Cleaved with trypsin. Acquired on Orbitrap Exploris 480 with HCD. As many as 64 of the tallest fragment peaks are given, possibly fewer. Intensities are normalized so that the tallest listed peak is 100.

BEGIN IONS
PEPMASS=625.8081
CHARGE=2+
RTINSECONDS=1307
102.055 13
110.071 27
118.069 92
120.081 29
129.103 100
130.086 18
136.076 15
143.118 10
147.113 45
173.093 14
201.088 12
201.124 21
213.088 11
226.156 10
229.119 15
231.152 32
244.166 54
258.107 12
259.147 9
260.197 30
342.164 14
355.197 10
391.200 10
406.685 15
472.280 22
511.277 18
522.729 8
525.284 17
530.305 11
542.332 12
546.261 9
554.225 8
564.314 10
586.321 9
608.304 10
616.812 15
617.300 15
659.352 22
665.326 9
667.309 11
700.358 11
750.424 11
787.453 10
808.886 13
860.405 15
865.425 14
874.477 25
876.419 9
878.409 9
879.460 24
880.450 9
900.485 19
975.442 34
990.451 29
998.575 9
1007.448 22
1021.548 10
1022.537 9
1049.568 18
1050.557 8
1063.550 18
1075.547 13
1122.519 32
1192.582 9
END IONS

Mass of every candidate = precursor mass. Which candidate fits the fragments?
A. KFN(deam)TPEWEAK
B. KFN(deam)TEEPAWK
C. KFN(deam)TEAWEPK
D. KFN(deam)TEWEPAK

It is C, KFN(deam)TEAWEPK. A count of matched b and y ions gives 5 for A, 5 for B, 8 for C and 5 for D.

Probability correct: 99%
Labelled peaks: 147.113 is y1 +K; 244.166 is y2 +P; 860.405 is y7; 975.442 is y8 +N(deam); 1122.519 is y9 +F; 391.200 is b3 +KFN(deam); 878.409 is b7; 1007.448 is b8 +E; 129.103 is y1-H2O; 130.086 is y1-NH3; 226.156 is y2-H2O; 355.197 is y3-H2O; 259.147 is b2-NH3; 616.812 is p-H2O++; 617.300 is p-NH3++; 102.055 is immonium E; 120.081 is immonium F